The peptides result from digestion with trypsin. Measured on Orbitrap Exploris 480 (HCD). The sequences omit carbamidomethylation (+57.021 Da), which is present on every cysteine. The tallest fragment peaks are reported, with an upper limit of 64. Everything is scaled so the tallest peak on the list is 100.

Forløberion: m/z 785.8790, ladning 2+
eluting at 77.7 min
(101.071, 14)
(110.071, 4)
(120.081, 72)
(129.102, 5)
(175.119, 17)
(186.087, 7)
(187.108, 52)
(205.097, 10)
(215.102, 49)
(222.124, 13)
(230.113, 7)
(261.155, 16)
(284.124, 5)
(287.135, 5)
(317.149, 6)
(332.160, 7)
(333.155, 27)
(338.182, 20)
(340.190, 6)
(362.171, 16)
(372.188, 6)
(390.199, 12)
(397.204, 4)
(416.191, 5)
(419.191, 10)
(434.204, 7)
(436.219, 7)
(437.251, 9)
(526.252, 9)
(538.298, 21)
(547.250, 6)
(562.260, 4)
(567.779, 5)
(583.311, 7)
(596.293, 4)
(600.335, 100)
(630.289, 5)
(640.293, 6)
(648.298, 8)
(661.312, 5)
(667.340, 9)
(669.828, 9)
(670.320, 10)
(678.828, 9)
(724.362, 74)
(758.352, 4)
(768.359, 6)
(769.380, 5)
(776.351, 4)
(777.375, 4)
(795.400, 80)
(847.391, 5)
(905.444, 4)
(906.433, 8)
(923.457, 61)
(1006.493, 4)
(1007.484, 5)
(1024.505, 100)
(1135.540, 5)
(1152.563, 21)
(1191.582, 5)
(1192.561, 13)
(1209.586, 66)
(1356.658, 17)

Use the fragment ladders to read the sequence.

With m/z 785.8790 and charge 2+, the precursor has a neutral mass of 1569.743 Da.

The y ions, taken from the C-terminus, build up from water plus a proton (19.018):
y1 175.119: +156.101 = R
y2 338.182: +163.063 = Y
y3 437.251: +99.069 = V
y4 538.298: +101.047 = T
y5 667.340: +129.042 = E
y6 724.362: +57.022 = G
y7 795.400: +71.038 = A
y8 923.457: +128.057 = Q
y9 1024.505: +101.048 = T
y10 1152.563: +128.058 = Q
y11 1209.586: +57.023 = G
y12 1356.658: +147.072 = F
The gap from the last y ion to the whole peptide (MH+) is 214.09, which corresponds to a gap, perhaps D + V

b ladder, read from the N-terminal end, beginning with a proton (1.007):
b2 215.102: +214.095 = a gap, perhaps D + V
b3 362.171: +147.069 = F
b4 419.191: +57.020 = G
b5 547.250: +128.059 = Q
b6 648.298: +101.048 = T
b7 776.351: +128.053 = Q
b8 847.391: +71.040 = A

Combined: {214.095}FGQTQAGETVYR. These steps give only the mass of each gap.

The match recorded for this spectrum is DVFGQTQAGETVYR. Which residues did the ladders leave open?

DV accounts for the 214.095 gap (calc. 214.095).
Peptide mass: 1569.742 Da (calculated).

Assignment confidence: 0.99
Peaks accounted for: 175.119: y1 | 338.182: y2 | 437.251: y3 | 538.298: y4 | 667.340: y5 | 724.362: y6 | 795.400: y7 | 923.457: y8 | 1024.505: y9 | 1152.563: y10 | 1209.586: y11 | 1356.658: y12 | 678.828: y12++ | 215.102: b2 | 362.171: b3 | 419.191: b4 | 547.250: b5 | 648.298: b6 | 776.351: b7 | 847.391: b8 | 905.444: y8-H2O | 906.433: y8-NH3 | 1006.493: y9-H2O | 1007.484: y9-NH3 | 1135.540: y10-NH3 | 567.779: y10-H2O++ | 1191.582: y11-H2O | 1192.561: y11-NH3 | 596.293: y11-H2O++ | 669.828: y12-H2O++ | 670.320: y12-NH3++ | 630.289: b6-H2O | 758.352: b7-H2O | 187.108: a2 | 186.087: int(GQ) | 205.097: int(FG) | 230.113: int(QT) | 287.135: int(GQT) | 333.155: int(FGQ) | 434.204: int(FGQT) | 101.071: immonium Q | 120.081: immonium F